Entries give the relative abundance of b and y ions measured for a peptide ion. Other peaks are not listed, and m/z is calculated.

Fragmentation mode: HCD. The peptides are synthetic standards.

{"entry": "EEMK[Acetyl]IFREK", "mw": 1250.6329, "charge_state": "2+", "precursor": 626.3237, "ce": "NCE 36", "msms": [[147.11,80,"y1"],[259.09,300,"b2"],[276.16,50,"y2"],[431.76,140,"y6^2+"],[432.26,260,"y3"],[497.28,170,"y7^2+"],[560.24,40,"b4"],[561.80,20,"y8^2+"],[579.32,759,"y4"],[692.41,999,"y5"],[862.51,609,"y6"],[976.49,70,"b7"],[993.55,400,"y7"],[1105.53,40,"b8"],[1122.60,20,"y8"]]}

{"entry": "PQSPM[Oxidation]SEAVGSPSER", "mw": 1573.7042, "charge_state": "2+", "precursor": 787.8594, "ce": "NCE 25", "msms": [[175.12,90,"y1"],[226.12,879,"b2"],[313.15,939,"b3"],[488.25,420,"y4"],[557.24,80,"b5"],[575.28,140,"y5"],[631.79,559,"y12^2+"],[632.30,889,"y6"],[644.27,30,"b6"],[675.30,619,"y13^2+"],[731.37,270,"y7"],[739.33,180,"y14^2+"],[773.31,150,"b7"],[802.41,360,"y8"],[844.35,130,"b8"],[931.45,90,"y9"],[943.42,340,"b9"],[1000.44,60,"b10"],[1018.48,160,"y10"],[1087.47,180,"b11"],[1165.52,50,"y11"],[1262.57,999,"y12"],[1349.60,899,"y13"],[1400.60,40,"b14"]]}

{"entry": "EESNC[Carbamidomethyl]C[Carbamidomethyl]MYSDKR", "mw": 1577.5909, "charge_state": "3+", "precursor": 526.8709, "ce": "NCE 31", "msms": [[152.11,30,"y2^2+"],[175.12,190,"y1"],[209.62,20,"y3^2+"],[253.14,200,"y4^2+"],[259.09,100,"b2"],[303.21,759,"y2"],[334.67,240,"y5^2+"],[400.19,230,"y6^2+"],[418.24,100,"y3"],[460.17,10,"b4"],[480.21,380,"y7^2+"],[505.27,440,"y4"],[560.22,999,"y8^2+"],[617.24,420,"y9^2+"],[660.76,889,"y10^2+"],[668.34,629,"y5"],[725.28,50,"y11^2+"],[799.38,340,"y6"],[959.41,200,"y7"],[1119.44,70,"y8"]]}